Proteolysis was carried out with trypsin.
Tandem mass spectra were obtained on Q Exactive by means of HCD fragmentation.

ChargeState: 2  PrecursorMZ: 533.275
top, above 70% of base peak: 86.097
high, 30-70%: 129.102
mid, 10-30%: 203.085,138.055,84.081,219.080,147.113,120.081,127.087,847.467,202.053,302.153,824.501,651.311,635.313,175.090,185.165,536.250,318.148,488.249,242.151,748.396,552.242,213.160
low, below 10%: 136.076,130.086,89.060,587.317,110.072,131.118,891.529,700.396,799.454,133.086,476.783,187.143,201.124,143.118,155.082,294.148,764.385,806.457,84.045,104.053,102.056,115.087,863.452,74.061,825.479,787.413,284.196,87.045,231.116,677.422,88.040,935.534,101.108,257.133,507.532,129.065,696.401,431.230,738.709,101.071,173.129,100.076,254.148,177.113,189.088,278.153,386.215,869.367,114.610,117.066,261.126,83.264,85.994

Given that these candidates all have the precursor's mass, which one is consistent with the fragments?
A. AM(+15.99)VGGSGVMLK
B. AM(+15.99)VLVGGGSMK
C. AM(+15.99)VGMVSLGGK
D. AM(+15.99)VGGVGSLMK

B (AM(+15.99)VLVGGGSMK). Matching b and y ions: 5 for A, 10 for B, 5 for C and 6 for D.

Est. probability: 0.99
Assigned peaks: 86.097 = immonium L/I, 129.102 = y1-H2O, 84.081 = immonium K-NH3, 219.080 = b2, 147.113 = y1, 847.467 = y9, 635.313 = y7, 536.250 = y6, 318.148 = b3, 748.396 = y8, 130.086 = y1-NH3, 587.317 = b6, 155.082 = b2-CH4SO, 104.053 = immonium M, 231.116 = y5-H2O 2+, 101.108 = immonium K, 431.230 = b4, 254.148 = b3-CH4SO, 278.153 = y2, 261.126 = y2-NH3